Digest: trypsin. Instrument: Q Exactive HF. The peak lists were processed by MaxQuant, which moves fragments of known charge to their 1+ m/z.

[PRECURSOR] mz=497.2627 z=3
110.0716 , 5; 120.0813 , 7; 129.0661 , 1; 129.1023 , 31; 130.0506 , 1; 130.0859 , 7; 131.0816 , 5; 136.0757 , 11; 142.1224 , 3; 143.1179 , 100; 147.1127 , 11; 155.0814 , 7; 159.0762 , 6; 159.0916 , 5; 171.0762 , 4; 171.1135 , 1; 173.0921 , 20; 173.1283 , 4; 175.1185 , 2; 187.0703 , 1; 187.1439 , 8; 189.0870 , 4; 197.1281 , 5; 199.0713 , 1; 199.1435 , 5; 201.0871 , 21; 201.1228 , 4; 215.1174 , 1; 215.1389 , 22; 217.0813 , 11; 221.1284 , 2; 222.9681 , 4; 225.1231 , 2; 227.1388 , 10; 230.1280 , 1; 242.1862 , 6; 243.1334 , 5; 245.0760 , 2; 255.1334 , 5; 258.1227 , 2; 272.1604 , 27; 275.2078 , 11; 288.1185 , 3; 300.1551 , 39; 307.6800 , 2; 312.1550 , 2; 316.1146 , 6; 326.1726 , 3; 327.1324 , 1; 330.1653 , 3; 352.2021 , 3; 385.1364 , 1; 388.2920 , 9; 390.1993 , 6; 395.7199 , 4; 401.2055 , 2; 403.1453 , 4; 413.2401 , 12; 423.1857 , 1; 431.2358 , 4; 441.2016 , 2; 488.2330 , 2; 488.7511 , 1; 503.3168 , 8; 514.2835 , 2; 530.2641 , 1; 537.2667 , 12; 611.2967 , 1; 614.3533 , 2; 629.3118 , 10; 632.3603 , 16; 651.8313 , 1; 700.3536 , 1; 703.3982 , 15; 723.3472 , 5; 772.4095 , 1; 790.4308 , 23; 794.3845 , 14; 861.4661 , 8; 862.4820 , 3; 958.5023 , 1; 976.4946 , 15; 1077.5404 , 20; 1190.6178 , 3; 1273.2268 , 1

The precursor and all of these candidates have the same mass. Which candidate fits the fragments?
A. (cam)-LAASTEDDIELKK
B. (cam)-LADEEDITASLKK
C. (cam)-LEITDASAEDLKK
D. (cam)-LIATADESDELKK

(C)
Tally of matched b and y ions: 4 for A, 4 for B, 21 for C and 5 for D.

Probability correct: 85%
Peaks accounted for: 147.1127 (y1) | 275.2078 (y2) | 388.2920 (y3) | 503.3168 (y4) | 632.3603 (y5) | 703.3982 (y6) | 352.2021 (y6++) | 790.4308 (y7) | 395.7199 (y7++) | 861.4661 (y8) | 431.2358 (y8++) | 976.4946 (y9) | 488.7511 (y9++) | 1077.5404 (y10) | 1190.6178 (y11) | 171.1135 (b1) | 300.1551 (b2) | 413.2401 (b3) | 514.2835 (b4) | 629.3118 (b5) | 700.3536 (b6) | 129.1023 (y1-H2O) | 130.0859 (y1-NH3) | 614.3533 (y5-H2O) | 307.6800 (y5-H2O++) | 530.2641 (y10-H2O++) | 611.2967 (b5-H2O) | 143.1179 (a1) | 272.1604 (a2) | 131.0816 (internal AS-CO) | 159.0762 (internal AS) | 173.0921 (internal AE-CO) | 187.0703 (internal DA) | 187.1439 (internal IT-CO) | 189.0870 (internal TD-CO) | 197.1281 (internal IT-H2O) | 199.0713 (internal TD-H2O) | 201.0871 (internal AE) | 215.1389 (internal IT) | 217.0813 (internal TD) | 225.1231 (internal EI-H2O) | 242.1862 (internal LK) | 243.1334 (internal EI) | 245.0760 (internal ED) | 288.1185 (internal TDA) | 312.1550 (internal ITD-H2O) | 316.1146 (internal AED) | 330.1653 (internal ITD) | 401.2055 (internal ITDA) | 403.1453 (internal SAED)